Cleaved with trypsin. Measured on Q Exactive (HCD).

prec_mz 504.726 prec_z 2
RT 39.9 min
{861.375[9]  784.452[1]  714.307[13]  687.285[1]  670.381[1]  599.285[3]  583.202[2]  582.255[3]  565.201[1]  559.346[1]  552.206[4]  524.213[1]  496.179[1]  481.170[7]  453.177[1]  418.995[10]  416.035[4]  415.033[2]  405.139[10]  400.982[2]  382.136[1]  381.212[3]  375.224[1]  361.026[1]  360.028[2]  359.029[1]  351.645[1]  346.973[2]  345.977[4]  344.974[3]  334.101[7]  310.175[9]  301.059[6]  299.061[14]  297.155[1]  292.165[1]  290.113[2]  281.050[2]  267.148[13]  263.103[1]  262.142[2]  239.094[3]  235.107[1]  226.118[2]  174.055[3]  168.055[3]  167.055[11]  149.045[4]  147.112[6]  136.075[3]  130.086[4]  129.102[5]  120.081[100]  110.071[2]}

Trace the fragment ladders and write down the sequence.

From precursor m/z 504.726 and charge 2+, the neutral mass comes to 1007.437 Da.

y series from the C-terminal end, starting value H2O + H+ (19.018):
y1 147.112: +128.094 = K
y2 310.175: +163.063 = Y
y3 381.212: +71.037 = A
y? 599.285: +218.073 = maybe A + M(+15.99), or M + S; order not shown
y? 714.307: +115.022 = D
y? 861.375: +147.068 = F
Going from the last y ion to the whole peptide (MH+): 147.07 = F

The steps fix FFD[218.073]AYK, where a mass stands for residues that they leave open.

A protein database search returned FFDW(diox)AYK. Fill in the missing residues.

218.073: W(diox), 218.069 by calculation
The peptide's calculated mass is 1007.439 Da.

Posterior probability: 0.90
Peaks accounted for: 147.112 = y1, 310.175 = y2, 381.212 = y3, 599.285 = y4, 714.307 = y5, 861.375 = y6, 129.102 = y1-18, 130.086 = y1-17, 292.165 = y2-18, 582.255 = y4-17, 267.148 = a2, 235.107 = internal-AY, 263.103 = internal-FD, 290.113 = internal-W(diox)A, 334.101 = internal-DW(diox), 405.139 = internal-DW(diox)A, 453.177 = internal-W(diox)AY, 481.170 = internal-FDW(diox), 552.206 = internal-FDW(diox)A, 120.081 = immonium F, 136.075 = immonium Y